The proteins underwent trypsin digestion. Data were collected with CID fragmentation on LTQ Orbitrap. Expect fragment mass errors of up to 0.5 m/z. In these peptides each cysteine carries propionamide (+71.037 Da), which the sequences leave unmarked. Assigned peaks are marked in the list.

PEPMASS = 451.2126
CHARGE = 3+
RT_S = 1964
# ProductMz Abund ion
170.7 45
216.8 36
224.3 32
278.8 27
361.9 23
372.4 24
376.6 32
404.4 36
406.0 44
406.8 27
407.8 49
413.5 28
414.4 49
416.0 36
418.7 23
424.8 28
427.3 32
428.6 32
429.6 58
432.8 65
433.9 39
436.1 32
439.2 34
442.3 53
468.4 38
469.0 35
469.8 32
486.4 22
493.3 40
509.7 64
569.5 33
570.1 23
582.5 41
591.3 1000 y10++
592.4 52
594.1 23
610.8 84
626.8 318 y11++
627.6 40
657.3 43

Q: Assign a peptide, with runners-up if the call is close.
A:
1) VAYLHDNGDYGK (firm, 98%)

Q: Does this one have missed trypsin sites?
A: No missed sites.

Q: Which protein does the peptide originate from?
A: Branched-chain amino acid ABC transporter substrate-binding protein (Defa_08580, A0ABQ0E7C3), residues 166 to 177.

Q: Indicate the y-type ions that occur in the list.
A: y10 and y11.